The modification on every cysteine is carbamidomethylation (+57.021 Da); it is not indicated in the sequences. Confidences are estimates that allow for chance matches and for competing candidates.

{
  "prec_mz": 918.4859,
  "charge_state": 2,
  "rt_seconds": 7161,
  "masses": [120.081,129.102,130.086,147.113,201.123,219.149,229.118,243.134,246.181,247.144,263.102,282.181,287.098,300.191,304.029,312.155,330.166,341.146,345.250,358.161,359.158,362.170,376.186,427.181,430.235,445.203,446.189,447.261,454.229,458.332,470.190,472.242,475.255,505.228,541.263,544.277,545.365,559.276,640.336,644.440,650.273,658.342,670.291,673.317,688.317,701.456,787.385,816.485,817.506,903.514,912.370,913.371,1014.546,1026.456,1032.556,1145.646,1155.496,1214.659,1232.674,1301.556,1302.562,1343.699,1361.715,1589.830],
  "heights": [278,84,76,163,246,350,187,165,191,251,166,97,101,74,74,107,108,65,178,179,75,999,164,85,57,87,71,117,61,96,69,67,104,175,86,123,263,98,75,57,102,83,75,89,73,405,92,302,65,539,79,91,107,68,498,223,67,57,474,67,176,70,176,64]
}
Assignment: VFDLESLESN[Deamidated]GVSLVVK, high
PTMs: deamidation on N10
Chemical formula: C82H134N18O29
Theoretical neutral mass: 1834.9564 Da
Mass error: +0.5 ppm
Intensity explained: 79%
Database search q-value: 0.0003
Organism: Helicobacter cinaedi
Annotated peaks:
- 120.081: imm F
- 129.102: y1-H2O
- 130.086: y1-NH3
- 147.113: y1
- 201.123: int SL
- 219.149: a2
- 229.118: int DL
- 243.134: int LE
- 246.181: y2
- 247.144: b2
- 263.102: int FD
- 282.181: int VSL-H2O
- 300.191: int VSL
- 312.155: int LES-H2O
- 330.166: int LES
- 345.250: y3
- 358.161: int DLE
- 359.158: int SN[Deamidated]GV
- 362.170: b3
- 376.186: int FDL
- 447.261: a4
- 458.332: y4
- 475.255: b4
- 505.228: int FDLE
- 545.365: y5
- 644.440: y6
- 673.317: b6-H2O
- 701.456: y7
- 816.485: y8
- 903.514: y9
- 1014.546: y10-H2O
- 1032.556: y10
- 1145.646: y11
- 1214.659: y12-H2O
- 1232.674: y12
- 1343.699: y13-H2O
- 1361.715: y13
- 1589.830: y15

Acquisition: Sampled organism(s): Helicobacter cinaedi CCUG 18818 = ATCC BAA-847. enzyme=trypsin. Data were collected on Q Exactive HF.